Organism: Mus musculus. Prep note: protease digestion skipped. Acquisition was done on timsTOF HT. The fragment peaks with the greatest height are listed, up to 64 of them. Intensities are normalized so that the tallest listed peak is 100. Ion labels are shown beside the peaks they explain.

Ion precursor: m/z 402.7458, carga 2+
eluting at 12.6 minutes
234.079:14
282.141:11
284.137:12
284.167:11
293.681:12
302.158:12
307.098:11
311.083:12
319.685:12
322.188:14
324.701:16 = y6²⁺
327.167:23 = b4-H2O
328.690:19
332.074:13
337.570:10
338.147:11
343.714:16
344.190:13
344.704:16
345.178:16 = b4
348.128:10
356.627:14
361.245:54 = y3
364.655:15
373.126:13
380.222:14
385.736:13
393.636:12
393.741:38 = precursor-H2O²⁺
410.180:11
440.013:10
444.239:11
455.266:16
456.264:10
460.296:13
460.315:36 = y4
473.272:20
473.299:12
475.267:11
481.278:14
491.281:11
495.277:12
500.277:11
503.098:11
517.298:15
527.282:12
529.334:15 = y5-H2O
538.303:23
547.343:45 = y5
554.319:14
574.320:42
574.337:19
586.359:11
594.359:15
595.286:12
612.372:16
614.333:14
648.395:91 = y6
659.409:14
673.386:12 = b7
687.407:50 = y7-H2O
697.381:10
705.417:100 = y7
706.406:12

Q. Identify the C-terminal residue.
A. Leucine or isoleucine, i.e. L/I.

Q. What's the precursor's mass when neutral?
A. Result 803.477 Da; calc: (m/z − 1.00728) × 2.

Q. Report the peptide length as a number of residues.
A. The peptide is 8 residues long.

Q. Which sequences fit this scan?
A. VGTSVKTL
Certainty: 99%
Close rivals: n/a

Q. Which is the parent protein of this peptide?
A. F-box/LRR-repeat protein 5 (Fbxl5, Q8C2S5), residues 328 to 335.